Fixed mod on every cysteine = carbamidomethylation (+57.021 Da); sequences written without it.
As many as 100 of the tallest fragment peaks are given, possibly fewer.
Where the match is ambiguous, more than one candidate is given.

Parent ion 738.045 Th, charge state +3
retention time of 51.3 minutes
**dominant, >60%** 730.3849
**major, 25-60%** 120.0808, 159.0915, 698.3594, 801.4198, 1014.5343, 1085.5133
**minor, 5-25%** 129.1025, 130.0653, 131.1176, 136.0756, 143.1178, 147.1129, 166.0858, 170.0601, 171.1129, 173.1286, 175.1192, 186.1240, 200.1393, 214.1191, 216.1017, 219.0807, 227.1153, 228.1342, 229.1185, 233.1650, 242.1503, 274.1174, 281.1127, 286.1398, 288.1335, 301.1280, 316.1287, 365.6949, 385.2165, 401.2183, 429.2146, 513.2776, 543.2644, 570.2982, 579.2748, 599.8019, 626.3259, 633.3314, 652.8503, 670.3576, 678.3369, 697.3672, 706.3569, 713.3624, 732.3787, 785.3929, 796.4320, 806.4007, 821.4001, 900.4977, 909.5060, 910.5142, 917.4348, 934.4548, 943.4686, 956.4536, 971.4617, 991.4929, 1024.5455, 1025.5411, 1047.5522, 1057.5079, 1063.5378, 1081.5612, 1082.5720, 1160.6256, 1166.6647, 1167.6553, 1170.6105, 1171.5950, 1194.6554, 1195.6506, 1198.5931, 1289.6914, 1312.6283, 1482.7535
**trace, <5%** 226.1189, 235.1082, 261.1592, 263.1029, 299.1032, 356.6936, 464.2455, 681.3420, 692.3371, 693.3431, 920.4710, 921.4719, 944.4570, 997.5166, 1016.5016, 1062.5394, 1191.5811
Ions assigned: 175.1192 (y1) | 633.3314 (y6) | 730.3849 (y7) | 365.6949 (y7++) | 801.4198 (y8) | 401.2183 (y8++) | 900.4977 (y9) | 1014.5343 (y10) | 385.2165 (b3) | 513.2776 (b4) | 570.2982 (b5) | 698.3594 (b6) | 785.3929 (b7) | 971.4617 (b8) | 1085.5133 (b9) | 543.2644 (b9++) | 1198.5931 (b10) | 599.8019 (b10++) | 1312.6283 (b11) | 706.3569 (b12++) | 1482.7535 (b13) | 713.3624 (y7-NH3) | 356.6936 (y7-H2O++) | 997.5166 (y10-NH3) | 681.3420 (b6-NH3) | 943.4686 (a8) | 732.3787 (p-NH3+++) | 143.1178 (int(VA-CO)) | 171.1129 (int(VA)) | 186.1240 (int(NV-CO)) | 200.1393 (int(NI-CO)) | 214.1191 (int(NV)) | 226.1189 (int(APG)) | 228.1342 (int(NI)) | 229.1185 (int(LD)) | 274.1174 (int(SW)) | 301.1280 (int(WN)) | 159.0915 (imm W)
Hits: {"RLDQGQSWNINVAPGTTQAR": 0.99}
Modifications: none
Molecular formula: C93H150N32O31
Intensity explained: 50%
Bond coverage: 13 of 19
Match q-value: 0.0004

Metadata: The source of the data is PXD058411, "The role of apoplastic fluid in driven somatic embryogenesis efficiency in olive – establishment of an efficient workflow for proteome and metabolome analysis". The sample was sourced from Olea europaea subsp. europaea. Experimental condition: strain: cultivar Galega vulgar, embryogenic line; material: conditioned culture medium (secretome). The peptides result from digestion with trypsin. Instrument used: Orbitrap Exploris 240.